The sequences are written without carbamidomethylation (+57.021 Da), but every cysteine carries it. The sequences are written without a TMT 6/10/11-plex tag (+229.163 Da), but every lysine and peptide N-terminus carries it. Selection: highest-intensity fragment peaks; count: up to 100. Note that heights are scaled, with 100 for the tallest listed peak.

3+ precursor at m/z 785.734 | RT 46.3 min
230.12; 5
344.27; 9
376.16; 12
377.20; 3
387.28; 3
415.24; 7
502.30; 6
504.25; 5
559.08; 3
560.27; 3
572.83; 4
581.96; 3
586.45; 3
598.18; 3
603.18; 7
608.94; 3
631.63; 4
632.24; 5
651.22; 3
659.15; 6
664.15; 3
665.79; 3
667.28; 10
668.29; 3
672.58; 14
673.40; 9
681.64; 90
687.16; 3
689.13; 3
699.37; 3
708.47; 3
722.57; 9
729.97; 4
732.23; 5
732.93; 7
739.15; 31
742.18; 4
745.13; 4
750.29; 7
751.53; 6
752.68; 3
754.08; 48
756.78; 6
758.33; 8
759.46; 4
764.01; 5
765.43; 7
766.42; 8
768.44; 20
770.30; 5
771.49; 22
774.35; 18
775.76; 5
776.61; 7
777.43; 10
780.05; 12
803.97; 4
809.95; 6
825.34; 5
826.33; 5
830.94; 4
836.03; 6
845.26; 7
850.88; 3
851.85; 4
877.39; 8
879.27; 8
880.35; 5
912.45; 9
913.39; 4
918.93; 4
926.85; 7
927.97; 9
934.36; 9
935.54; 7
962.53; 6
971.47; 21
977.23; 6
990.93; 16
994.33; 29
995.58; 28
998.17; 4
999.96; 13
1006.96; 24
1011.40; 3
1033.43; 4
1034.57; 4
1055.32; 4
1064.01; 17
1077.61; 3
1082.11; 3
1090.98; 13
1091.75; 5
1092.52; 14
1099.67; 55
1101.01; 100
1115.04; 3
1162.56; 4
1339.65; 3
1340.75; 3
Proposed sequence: NASTFEDVTQVSSAYQK, carrying a sodium ion in place of a proton (+21.982 Da) at an undetermined site, probable, 90%
Protein: Src substrate cortactin (CTTN, Q14247); Position in protein: 320-336
What each peak is:
y1 376.16
y2 504.25
y3 667.28
y5 825.34
y6 912.45
y7 1011.40
y10 1339.65
y11(2+) 739.15
y15(2+) 971.47
y16(2+) 1006.96
b1 344.27
b2 415.24
b3 502.30
b4 603.18
b5 750.29
b6 879.27
b10(2+) 672.58
b11(2+) 722.57
b16(2+) 990.93
y7-NH3 994.33
precursor-H2O(3+) 780.05
y1+i 377.20
y3+i 668.29
b6+i 880.35
y6+i 913.39

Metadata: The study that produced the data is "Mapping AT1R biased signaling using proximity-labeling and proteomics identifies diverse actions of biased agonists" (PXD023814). Sample source (organism): Homo sapiens. The sample: material: cells (streptavidin-enriched proximity-labeled proteins); genotype: doxycycline-inducible AT1R-APEX overexpression; extract: biotin-streptavidin enrichment; method: TMT multiplexed labeling, Orbitrap. Digestion was done with trypsin. Spectra were acquired by CID fragmentation. Fragment m/z values are accurate only to about 0.5.